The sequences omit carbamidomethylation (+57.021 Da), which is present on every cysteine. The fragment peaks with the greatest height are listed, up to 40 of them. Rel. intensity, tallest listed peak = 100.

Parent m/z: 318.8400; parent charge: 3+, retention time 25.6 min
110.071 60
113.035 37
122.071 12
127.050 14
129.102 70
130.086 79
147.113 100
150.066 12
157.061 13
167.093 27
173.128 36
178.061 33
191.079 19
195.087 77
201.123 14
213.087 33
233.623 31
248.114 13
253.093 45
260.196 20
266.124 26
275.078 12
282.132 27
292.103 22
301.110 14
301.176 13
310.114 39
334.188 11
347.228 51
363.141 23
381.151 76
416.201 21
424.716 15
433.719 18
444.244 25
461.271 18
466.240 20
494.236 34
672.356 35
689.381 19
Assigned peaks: y1 147.113, y2 260.196, y3 347.228, y4 461.271, y6 689.381, b3 266.124, b4 381.151, b4^2 191.079, b5 494.236, y1-18 129.102, y1-17 130.086, y4-17 444.244, y6-17 672.356, y8-17^2 433.719, b3-18 248.114, b4-18 363.141, a5 466.240, internal GH-28 167.093, internal SL-28 173.128, internal GH 195.087, internal SL 201.123, internal HD 253.093, internal GHD 310.114, imm H 110.071
Top hit: AGHDLNSLK (prob. 90%)
PTMs: none; Monoisotopic mass: 953.4930 Da; Matched intensity: 75%; Backbone bonds with an ion: 6 of 8; Protein match: Protein FAM200C (FAM200C, Q8IZ13); Order taken from the database: A1-H3

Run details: The specimen is from Homo sapiens. The fragments were produced by HCD.